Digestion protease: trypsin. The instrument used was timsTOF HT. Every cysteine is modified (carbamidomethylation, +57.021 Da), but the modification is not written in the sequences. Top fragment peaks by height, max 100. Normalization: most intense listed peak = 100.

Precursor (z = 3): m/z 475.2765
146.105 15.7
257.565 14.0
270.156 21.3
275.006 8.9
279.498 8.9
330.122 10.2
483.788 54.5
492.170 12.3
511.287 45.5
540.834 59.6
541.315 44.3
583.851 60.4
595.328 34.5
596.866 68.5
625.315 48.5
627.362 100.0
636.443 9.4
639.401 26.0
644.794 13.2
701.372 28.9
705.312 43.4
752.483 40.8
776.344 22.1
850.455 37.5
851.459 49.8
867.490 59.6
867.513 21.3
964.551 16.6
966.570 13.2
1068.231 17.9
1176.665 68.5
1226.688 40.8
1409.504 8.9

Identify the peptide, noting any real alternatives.
* AVSSLVDLLNHKK: 99%

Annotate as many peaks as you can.
y8++ 483.788
y10++ 583.851
y11++ 627.362
y5 639.401
y6 752.483
y7 867.513
y8 966.570

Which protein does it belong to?
HEAT repeat domain-containing protein (NEF87_003950, A0ABY6HVW2), residues 67 to 79.

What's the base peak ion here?
That's y11++ at m/z 627.362, in other words the last 11 residues (SSLVDLLNHKK), charge 2+.

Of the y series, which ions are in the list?
y5, y6, y7, y8, y10 and y11.